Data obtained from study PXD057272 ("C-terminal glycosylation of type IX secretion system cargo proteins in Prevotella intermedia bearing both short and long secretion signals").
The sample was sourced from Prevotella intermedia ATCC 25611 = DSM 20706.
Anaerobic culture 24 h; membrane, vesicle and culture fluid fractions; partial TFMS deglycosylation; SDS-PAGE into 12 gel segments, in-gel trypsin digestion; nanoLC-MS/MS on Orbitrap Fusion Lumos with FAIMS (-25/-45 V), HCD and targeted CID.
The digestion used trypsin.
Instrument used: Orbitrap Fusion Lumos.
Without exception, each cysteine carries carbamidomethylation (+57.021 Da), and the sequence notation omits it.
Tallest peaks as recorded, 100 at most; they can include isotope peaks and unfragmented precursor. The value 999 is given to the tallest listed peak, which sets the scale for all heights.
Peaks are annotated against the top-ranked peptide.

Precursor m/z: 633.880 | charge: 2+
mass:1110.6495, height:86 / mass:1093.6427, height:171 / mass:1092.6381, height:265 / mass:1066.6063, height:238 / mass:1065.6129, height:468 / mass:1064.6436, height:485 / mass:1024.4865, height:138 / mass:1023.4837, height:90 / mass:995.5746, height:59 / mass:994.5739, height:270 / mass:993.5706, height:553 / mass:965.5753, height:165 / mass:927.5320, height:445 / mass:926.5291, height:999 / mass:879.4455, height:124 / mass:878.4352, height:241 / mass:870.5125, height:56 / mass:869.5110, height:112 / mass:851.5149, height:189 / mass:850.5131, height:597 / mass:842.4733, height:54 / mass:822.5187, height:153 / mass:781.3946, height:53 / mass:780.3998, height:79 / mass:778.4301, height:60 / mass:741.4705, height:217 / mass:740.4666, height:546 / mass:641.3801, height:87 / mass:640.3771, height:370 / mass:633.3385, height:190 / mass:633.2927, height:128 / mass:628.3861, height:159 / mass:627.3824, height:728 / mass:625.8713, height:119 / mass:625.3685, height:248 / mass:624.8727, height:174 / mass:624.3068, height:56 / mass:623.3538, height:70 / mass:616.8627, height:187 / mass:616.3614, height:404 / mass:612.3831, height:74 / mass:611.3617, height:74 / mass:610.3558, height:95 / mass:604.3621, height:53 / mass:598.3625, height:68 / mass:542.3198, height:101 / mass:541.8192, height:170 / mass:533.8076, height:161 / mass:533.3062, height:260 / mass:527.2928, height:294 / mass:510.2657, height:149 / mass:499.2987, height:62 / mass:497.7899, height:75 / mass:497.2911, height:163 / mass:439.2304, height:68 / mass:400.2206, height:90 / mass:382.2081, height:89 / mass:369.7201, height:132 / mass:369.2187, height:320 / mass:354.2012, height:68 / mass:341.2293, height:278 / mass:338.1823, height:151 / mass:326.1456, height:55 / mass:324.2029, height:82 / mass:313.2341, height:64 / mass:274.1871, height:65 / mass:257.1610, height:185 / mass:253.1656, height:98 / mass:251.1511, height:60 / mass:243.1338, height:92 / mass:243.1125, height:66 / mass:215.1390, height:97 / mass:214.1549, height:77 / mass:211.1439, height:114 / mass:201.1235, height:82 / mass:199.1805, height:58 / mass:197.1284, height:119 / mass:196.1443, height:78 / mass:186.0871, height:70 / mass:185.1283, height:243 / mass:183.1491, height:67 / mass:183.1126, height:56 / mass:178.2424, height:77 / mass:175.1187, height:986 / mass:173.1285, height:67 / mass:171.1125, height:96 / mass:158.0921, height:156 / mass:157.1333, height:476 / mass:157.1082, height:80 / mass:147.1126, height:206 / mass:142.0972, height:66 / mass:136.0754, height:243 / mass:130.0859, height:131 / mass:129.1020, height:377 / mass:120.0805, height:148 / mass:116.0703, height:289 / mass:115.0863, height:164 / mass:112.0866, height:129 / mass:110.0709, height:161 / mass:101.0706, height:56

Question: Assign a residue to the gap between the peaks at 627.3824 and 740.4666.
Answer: They sit 113.0842 apart, and that matches leucine or isoleucine (L/I) (residue mass 113.0841).

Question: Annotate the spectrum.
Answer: 175.1187 (y1), 274.1871 (y2), 627.3824 (y5), 740.4666 (y6), 869.5110 (y7), 926.5291 (y8), 541.8192 (y9^2+), 598.3625 (y10^2+), 185.1283 (b2), 341.2293 (b3), 527.2928 (b5), 640.3771 (b6), 369.2187 (b7^2+), 850.5131 (b8), 993.5706 (b9), 497.2911 (b9^2+), 1092.6381 (b10), 157.1082 (y1-H2O), 158.0921 (y1-NH3), 257.1610 (y2-NH3), 400.2206 (y3-NH3), 610.3558 (y5-NH3), 1065.6129 (y9-NH3), 533.3062 (y9-NH3^2+), 324.2029 (b3-NH3), 510.2657 (b5-NH3), 623.3538 (b6-NH3), 157.1333 (a2), 313.2341 (a3), 499.2987 (a5), 612.3831 (a6), 822.5187 (a8), 965.5753 (a9), 1064.6436 (a10), 624.8727 (precursor-H2O^2+), 625.3685 (precursor-NH3^2+), 183.1491 (internal-LP-CO), 211.1439 (internal-LP), 215.1390 (internal-EL-CO), 243.1338 (internal-EL), 354.2012 (internal-PLE[+14.0157]), 112.0866 (Imm-R-NH3), 369.7201 (b7^2+ M+1), 497.7899 (b9^2+ M+1), 533.8076 (y9-NH3^2+ M+1), 542.3198 (y9^2+ M+1), 611.3617 (y5-NH3 M+1), 625.8713 (precursor-NH3^2+ M+1), 628.3861 (y5 M+1), 641.3801 (b6 M+1), 741.4705 (y6 M+1), 851.5149 (b8 M+1), 870.5125 (y7 M+1), 927.5320 (y8 M+1), 994.5739 (b9 M+1), 995.5746 (b9 M+2), 1093.6427 (b10 M+1)

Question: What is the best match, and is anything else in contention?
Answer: ALRGELPLE[+14.0157]VR
Certainty: good, 90%